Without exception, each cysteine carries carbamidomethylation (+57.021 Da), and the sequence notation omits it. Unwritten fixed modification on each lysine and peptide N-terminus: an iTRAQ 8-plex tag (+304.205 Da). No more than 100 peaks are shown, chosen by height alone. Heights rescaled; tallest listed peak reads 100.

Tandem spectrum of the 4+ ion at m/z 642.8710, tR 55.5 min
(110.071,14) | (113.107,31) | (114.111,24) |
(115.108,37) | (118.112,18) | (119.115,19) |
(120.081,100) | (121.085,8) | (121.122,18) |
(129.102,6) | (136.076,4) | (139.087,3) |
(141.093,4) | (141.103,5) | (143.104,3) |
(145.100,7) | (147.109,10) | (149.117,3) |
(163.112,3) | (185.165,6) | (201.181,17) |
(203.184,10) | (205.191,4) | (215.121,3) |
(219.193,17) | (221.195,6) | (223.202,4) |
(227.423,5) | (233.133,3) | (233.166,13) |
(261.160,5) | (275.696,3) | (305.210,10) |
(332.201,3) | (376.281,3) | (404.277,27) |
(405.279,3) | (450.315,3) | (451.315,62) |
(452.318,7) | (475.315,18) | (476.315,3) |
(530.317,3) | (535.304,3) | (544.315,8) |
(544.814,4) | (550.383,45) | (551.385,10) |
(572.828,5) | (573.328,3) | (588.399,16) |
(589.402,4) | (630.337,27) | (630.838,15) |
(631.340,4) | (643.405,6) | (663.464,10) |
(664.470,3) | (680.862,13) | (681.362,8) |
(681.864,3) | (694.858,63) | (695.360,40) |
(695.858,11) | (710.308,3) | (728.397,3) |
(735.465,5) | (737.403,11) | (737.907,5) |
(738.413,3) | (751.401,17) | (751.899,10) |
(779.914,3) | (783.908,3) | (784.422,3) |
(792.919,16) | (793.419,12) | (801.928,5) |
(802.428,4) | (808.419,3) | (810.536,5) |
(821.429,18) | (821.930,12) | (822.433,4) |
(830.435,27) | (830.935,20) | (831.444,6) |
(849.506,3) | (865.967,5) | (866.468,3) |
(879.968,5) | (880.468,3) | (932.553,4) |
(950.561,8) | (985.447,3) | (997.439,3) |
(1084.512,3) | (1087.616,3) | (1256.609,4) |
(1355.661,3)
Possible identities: {"VAIFGGTHGN[+0.9840]ELTGVFLVK": "98%"}
Modifications: deamidation on N10
Calculated mass: 2567.4573 Da
Bonds covered: 17 of 18
Precursor neutral mass: 2567.455 Da
Peak assignments:
mz,ion
110.071,imm H
113.107,tag reporter
114.111,tag reporter
115.108,tag reporter
118.112,tag reporter
119.115,tag reporter
121.122,tag reporter
233.166,int IF-CO
261.160,int IF
275.696,y2^2+
305.210,tag ion
376.281,a1
404.277,b1
405.279,b1 isotope
451.315,y1
452.318,y1 isotope
475.315,b2
476.315,b2 isotope
535.304,b8-H2O^2+
544.315,b8^2+
544.814,b8^2+ isotope
550.383,y2
551.385,y2 isotope
572.828,b9^2+
573.328,b9^2+ isotope
588.399,b3
589.402,b3 isotope
630.337,b10^2+
630.838,b10^2+ isotope
631.340,b10^2+ 2nd isotope
663.464,y3
664.470,y3 isotope
694.858,b11^2+
695.360,b11^2+ isotope
695.858,b11^2+ 2nd isotope
735.465,b4
751.401,b12^2+
751.899,b12^2+ isotope
792.919,b13-H2O^2+
793.419,b13-H2O^2+ isotope
801.928,b13^2+
802.428,b13^2+ isotope
810.536,y4
821.429,b14-H2O^2+
821.930,b14-H2O^2+ isotope
822.433,b14-H2O^2+ 2nd isotope
830.435,b14^2+
830.935,b14^2+ isotope
831.444,b14^2+ 2nd isotope
849.506,b6
879.968,b15^2+
880.468,b15^2+ isotope
932.553,b7-H2O
950.561,b7
1087.616,b8

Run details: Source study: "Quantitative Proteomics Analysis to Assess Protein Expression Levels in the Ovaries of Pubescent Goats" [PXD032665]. Sample source (organism): Capra hircus. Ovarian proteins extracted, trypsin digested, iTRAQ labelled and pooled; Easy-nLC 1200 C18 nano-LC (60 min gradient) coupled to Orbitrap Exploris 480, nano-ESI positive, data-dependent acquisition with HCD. The sample: strain: Anhui white goat; material: ovary; itraq mix: prepubertal and pubertal ovaries. Proteolysis: trypsin.